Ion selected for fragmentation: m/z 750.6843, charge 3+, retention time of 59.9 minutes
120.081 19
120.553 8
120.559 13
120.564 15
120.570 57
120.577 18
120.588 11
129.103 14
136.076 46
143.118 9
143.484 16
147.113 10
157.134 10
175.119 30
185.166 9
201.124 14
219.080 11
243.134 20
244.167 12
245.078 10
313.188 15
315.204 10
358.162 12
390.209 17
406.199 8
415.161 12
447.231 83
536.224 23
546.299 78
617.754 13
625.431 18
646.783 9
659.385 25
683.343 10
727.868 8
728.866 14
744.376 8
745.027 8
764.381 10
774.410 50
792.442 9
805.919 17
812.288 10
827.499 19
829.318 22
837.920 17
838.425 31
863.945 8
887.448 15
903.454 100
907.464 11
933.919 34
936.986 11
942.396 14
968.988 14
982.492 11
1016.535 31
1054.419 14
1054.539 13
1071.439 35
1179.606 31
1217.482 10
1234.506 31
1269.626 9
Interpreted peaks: {"y(1)": 175.119, "y(3)": 390.209, "y(4)": 447.231, "y(5)": 546.299, "y(6)": 659.385, "y(7)": 774.410, "y(8)": 903.454, "y(9)": 1016.535, "y(10)": 1179.606, "b(7)": 829.318, "b(8)": 942.396, "b(9)": 1071.439, "b(10)": 1234.506, "b(7)-NH3": 812.288, "b(9)-NH3": 1054.419, "b(10)-NH3": 1217.482, "internal LE": 243.134, "internal ED": 245.078, "internal IED": 358.162, "internal LEY": 406.199, "immonium Y": 136.076}
Top candidate: NPNE(cam)EGMLEYIEDIVGTNR
Match confidence: 0.20
Lower-ranked matches: NPNEE(cam)GMLEYIEDIVGTNR [0.20]; NPNEEGM(cam)LEYIEDIVGTNR [0.20]

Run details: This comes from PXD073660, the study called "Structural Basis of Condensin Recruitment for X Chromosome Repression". The analysed material came from Caenorhabditis elegans. Experimental condition: treatment: BS3 cross-linking; dose: 0.5 mM BS3; extract: in-gel trypsin digest of cross-linked bands. Digested with trypsin. The instrument in this experiment was Orbitrap Ascend.